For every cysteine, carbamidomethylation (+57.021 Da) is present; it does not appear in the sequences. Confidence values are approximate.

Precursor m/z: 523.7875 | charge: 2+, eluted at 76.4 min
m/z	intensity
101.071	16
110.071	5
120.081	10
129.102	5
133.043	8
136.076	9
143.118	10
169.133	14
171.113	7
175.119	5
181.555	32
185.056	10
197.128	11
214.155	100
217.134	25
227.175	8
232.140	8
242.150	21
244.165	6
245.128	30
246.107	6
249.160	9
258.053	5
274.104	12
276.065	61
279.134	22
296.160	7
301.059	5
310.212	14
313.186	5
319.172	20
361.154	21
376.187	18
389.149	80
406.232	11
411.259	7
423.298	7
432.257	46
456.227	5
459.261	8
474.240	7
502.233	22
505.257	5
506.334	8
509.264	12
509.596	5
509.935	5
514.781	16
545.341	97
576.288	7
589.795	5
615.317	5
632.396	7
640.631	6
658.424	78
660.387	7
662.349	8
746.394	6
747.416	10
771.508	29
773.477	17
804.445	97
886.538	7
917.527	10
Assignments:
175.119,y1 +R
232.140,y2 +G
319.172,y3 +S
432.257,y4 +I
545.341,y5 +I
658.424,y6 +I
771.508,y7 +I
886.538,y8 +D
276.065,b2 +CD
389.149,b3 +I
502.233,b4 +I
615.317,b5 +I
258.053,b2-H2O
133.043,a1
361.154,a3
474.240,a4
514.781,precursor-H2O 2+
227.175,int. II
Top hit: CDIIIISGR (99%)
Modified residues: only the fixed ones; Chemical formula: C44H79N13O14S; Error: +1.4 ppm; Intensity explained: 44%; Bonds covered: 8 of 8; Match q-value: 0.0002; Protein match: Vigilin (Hdlbp, Q8VDJ3); Protein positions: 948-956; Species: Mus musculus; Neutral mass: 1045.560 Da

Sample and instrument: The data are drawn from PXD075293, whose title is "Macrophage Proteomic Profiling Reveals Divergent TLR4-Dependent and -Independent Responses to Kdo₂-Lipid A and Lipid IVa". Derived from Mus musculus. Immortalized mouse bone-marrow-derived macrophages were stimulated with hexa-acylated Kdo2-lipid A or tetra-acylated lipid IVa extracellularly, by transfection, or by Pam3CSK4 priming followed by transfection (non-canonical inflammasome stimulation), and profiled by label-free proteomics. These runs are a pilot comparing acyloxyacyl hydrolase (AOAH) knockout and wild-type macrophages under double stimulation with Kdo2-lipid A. Experimental condition: strain: immortalized bone-marrow-derived macrophages (iBMDM); material: cells; genotype: wild type; treatment: Pam3CSK4 priming then transfected Kdo2-lipid A (double stimulation); time: 6 h priming then 24 h transfection. Peptides were produced with trypsin as the protease. Instrument: LTQ Orbitrap Elite; fragmentation: HCD.